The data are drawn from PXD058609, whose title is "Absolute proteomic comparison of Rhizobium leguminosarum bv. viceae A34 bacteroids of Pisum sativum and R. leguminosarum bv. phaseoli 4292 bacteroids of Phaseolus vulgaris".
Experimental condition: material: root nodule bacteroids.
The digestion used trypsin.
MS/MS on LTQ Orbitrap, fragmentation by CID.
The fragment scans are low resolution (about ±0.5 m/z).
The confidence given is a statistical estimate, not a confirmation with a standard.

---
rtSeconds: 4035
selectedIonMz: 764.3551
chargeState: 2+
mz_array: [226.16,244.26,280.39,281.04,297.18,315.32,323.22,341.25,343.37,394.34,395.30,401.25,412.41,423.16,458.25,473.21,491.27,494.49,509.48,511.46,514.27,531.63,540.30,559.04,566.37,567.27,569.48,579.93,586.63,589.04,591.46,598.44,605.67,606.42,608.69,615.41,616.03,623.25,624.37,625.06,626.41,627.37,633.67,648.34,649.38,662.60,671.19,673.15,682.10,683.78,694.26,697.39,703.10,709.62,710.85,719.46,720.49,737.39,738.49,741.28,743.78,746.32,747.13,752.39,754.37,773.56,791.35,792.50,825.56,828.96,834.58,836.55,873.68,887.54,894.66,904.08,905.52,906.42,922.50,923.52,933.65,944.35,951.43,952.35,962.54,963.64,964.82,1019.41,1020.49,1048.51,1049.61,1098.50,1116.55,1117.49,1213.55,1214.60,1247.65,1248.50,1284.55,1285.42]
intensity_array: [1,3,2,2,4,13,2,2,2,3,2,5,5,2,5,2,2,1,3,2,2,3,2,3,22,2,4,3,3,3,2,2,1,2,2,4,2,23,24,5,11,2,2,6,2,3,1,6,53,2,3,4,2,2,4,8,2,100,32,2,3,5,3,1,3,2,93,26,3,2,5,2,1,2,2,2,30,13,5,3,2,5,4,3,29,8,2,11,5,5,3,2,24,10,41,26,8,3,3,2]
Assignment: KDAPPPMPAGPGMDF
Estimated confidence: 99%
Formula: C68H102N16O20S2; Monoisotopic mass: 1526.6898 Da; Precursor mass error: +3.8 ppm; Intensity explained: 78%; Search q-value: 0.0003; Neutral mass: 1526.696 Da; Order taken from the database: K1-D2, P11-M13
Peak identities: 566.37 y5, 623.25 y6, 694.26 y7, 791.35 y8, 922.50 y9, 1019.41 y10, 1116.55 y11, 1213.55 y12, 1284.55 y13, 244.26 b2, 315.32 b3, 412.41 b4, 509.48 b5, 606.42 b6, 737.39 b7, 834.58 b8, 905.52 b9, 962.54 b10, 1247.65 b13, 624.37 b13 2+, 682.10 b14 2+, 297.18 b3-H2O, 491.27 b5-H2O, 719.46 b7-H2O, 887.54 b9-H2O, 567.27 y5 iso1, 738.49 b7 iso1, 792.50 y8 iso1, 906.42 b9 iso1, 923.52 y9 iso1, 963.64 b10 iso1, 1020.49 y10 iso1, 1117.49 y11 iso1, 1214.60 y12 iso1, 1248.50 b13 iso1, 1285.42 y13 iso1